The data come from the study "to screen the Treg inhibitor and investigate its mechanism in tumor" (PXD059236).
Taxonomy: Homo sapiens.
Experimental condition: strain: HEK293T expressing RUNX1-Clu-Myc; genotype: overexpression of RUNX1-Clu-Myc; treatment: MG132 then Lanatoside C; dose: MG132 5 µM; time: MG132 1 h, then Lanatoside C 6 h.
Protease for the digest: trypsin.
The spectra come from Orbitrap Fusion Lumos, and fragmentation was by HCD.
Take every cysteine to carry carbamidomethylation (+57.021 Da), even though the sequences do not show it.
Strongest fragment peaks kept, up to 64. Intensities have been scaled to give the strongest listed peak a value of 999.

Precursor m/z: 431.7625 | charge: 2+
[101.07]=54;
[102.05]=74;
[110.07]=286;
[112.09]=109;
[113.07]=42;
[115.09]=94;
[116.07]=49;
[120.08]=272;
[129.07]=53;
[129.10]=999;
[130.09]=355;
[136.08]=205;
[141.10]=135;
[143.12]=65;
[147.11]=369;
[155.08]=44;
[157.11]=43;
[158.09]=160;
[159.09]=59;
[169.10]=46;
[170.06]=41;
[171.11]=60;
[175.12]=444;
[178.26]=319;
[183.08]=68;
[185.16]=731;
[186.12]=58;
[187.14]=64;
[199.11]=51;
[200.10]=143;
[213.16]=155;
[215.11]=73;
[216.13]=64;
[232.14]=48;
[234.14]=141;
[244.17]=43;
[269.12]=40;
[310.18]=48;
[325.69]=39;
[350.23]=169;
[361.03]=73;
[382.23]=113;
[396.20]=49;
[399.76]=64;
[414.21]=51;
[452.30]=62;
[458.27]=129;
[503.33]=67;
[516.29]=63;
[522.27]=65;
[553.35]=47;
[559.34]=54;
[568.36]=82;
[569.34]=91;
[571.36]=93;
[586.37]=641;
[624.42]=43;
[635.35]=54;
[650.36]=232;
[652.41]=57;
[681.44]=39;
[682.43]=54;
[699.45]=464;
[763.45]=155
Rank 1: VLM[Oxidation]RLSK
Match probability: 0.99
Lower-ranked matches: none
Modifications: oxidation on M3
Elemental formula: C37H71N11O10S
Calculated monoisotopic mass: 861.5106 Da
Share of listed intensity explained: 55%
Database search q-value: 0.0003
Species: Homo sapiens
Neutral mass: 861.510 Da
Residues whose order the peaks leave open: none
Peak annotations:
immonium R-NH3	112.09
y1-H2O	129.10
y1-NH3	130.09
y1	147.11
a2	185.16
b2	213.16
y2-H2O	216.13
y2	234.14
y5++	325.69
y6-CH4SO++	350.23
y6++	382.23
parent-CH4SO++	399.76
b4-CH4SO	452.30
y4	503.33
b4	516.29
y5-CH4SO	586.37
y5	650.36
b6-CH4SO	652.41
y6-CH4SO	699.45
y6	763.45